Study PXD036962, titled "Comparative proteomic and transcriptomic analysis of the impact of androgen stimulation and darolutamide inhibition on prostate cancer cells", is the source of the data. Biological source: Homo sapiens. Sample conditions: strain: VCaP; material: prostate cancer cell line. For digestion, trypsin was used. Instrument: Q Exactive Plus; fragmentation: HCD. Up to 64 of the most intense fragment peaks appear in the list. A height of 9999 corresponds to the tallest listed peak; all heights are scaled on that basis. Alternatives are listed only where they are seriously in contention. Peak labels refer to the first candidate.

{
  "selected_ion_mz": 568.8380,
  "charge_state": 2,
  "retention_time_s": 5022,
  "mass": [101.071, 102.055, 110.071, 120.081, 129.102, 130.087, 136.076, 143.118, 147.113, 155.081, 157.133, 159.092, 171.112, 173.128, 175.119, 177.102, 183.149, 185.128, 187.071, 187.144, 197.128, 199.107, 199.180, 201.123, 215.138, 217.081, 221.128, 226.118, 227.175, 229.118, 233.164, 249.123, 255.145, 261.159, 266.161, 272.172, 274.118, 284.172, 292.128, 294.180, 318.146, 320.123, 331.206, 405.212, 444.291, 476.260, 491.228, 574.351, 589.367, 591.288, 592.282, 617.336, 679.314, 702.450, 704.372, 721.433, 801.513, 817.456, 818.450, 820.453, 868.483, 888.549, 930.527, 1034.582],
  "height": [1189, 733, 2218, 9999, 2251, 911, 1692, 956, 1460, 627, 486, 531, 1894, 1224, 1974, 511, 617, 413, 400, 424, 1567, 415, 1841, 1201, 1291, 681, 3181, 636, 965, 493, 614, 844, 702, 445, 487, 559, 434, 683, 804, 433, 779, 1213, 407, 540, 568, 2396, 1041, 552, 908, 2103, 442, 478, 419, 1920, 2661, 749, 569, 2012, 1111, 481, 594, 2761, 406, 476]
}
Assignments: 175.119 y1 | 589.367 y5 | 702.450 y6 | 801.513 y7 | 888.549 y8 | 249.123 b2 | 318.146 b3-18 | 221.128 a2 | 120.081 immonium F
Assignment: TFSVLSTLIR (99%)
Modifications: none | Calculated monoisotopic mass: 1135.6601 Da | Explained intensity: 31% | Backbone bonds with an ion: 5 of 9 | From protein: Zinc finger protein 584 (ZNF584, Q8IVC4) | Neutral mass: 1135.661 Da